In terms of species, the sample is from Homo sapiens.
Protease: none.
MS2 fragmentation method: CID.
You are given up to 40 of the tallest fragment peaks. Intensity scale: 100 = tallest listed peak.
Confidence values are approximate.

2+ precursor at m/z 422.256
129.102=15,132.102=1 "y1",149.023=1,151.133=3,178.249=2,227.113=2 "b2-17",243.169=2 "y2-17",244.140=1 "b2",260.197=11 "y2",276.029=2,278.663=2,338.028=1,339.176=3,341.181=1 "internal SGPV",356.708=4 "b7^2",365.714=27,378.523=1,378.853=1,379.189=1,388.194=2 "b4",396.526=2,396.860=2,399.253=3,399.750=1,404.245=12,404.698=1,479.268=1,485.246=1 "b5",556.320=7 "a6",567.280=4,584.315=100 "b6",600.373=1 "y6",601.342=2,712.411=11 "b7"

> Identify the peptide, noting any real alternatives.
SRSGPVKL, 98%

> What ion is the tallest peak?
m/z 584.315 = b6; the first 6 residues (SRSGPV), charge 1+.